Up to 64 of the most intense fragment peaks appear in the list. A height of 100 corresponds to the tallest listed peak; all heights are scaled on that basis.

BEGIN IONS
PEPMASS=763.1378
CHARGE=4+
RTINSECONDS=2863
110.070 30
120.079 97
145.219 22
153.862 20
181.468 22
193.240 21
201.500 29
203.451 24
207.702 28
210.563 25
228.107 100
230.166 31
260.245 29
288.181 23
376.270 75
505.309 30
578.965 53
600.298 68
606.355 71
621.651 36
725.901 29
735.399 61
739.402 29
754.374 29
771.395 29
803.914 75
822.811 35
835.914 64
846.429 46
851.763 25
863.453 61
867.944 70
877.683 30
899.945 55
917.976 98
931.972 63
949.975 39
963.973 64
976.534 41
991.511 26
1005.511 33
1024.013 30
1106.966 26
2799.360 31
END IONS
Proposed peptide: (tmt)-QREAM(ox)RAEAGPVEQQFLQETEK(tmt)
Confidence in the match: 0.90
Chemical formula: C124[13C]8H215N35[15N]2O43S
Error: -15.8 ppm
Matched intensity: 41%
Bonds covered: 10 of 21
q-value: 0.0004
Organism: Mus musculus
Order not shown by the fragments: Q1-V12
Fragment ions:
m/z 376.27: y1
m/z 505.31: y2
m/z 606.36: y3
m/z 735.40: y4
m/z 863.45: y5
m/z 976.53: y6
m/z 771.40: b12++
m/z 835.91: b13++
m/z 899.95: b14++
m/z 600.30: b14+++
m/z 963.97: b15++
m/z 846.43: y5-NH3
m/z 120.08: Imm-F
m/z 230.17: intact tag

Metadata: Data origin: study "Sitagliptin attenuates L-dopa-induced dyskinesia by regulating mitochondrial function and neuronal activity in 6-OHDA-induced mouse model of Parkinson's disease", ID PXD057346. Species: Mus musculus. Recorded for this sample: run type: fraction series; material: striatum; mixed conditions: vehicle + L-dopa and sitagliptin + L-dopa; fraction: fraction 07. Protein digestion was performed with trypsin. The instrument was Orbitrap Exploris 240, and the fragmentation method was HCD.